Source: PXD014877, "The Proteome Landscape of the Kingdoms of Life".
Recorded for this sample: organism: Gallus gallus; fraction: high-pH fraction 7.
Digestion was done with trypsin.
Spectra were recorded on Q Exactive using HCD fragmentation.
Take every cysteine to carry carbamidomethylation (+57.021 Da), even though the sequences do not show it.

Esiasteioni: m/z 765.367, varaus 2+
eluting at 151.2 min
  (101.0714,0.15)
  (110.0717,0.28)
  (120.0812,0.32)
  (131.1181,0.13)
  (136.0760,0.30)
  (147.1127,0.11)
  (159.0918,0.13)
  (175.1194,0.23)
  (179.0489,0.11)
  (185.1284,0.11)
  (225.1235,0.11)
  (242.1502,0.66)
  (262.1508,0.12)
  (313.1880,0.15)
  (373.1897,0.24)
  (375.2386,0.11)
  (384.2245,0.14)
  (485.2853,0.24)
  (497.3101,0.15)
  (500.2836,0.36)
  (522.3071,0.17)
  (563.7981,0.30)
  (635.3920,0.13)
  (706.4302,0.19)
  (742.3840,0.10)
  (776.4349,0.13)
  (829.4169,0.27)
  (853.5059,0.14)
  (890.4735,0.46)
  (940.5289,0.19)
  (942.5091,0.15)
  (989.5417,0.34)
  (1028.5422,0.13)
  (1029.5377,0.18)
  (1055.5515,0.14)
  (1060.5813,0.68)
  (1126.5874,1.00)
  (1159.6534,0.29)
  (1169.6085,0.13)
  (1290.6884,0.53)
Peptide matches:
- SSGENDSFALFLSR 99%
Molecular formula: C66H100N18O24 | Theoretical neutral mass: 1528.7158 Da | Backbone bonds with an ion: 10 of 13 | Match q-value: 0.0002 | Protein match: Deoxynucleotidyltransferase terminal interacting protein 2 (DNTTIP2, A0A8V0ZY18) | Species: Gallus gallus | Observed mass: 1528.719 Da
Marked peaks:
120.0812 immonium F
175.1194 y1
706.4302 y6
940.5289 y8
522.3071 y4
1055.5515 y9
853.5059 y7
1169.6085 y10
635.3920 y5
262.1508 y2
375.2386 y3